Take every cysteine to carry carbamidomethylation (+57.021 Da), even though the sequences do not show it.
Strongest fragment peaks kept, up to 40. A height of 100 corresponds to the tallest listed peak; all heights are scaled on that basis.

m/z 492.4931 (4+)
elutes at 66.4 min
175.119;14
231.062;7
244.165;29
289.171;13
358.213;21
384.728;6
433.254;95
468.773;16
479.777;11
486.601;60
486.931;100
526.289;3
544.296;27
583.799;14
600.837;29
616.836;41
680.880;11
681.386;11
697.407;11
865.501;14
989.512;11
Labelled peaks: {"175.119": "y1 +R", "697.407": "y6", "384.728": "y7²⁺ +A", "865.501": "y8 +P", "433.254": "y8²⁺", "289.171": "y8³⁺", "468.773": "y9²⁺ +A", "526.289": "y10²⁺ +D", "583.799": "y11²⁺ +D"}
ID: LSDNEELDDAPASAHVKR
Confidence in the match: 90%
Modifications: none
Intensity explained: 34%
Cleavages seen: 7 of 17
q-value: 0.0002
Source protein: Dyp-type peroxidase family protein (PP_3248, Q88HV5)
Protein's organism: Pseudomonas putida
Precursor neutral mass: 1965.943 Da
Residues whose order the peaks leave open: L1-L7, S13-K17

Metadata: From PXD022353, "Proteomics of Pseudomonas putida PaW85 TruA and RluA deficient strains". Sample source (organism): Pseudomonas putida KT2440. Sample conditions: strain: PaW85 (KT2440 isogenic); material: whole cells; genotype: wild type; medium: M9 glucose + casamino acids; time: mid-log phase. The proteins had been digested by trypsin. Mass spectrometer used: LTQ Orbitrap XL.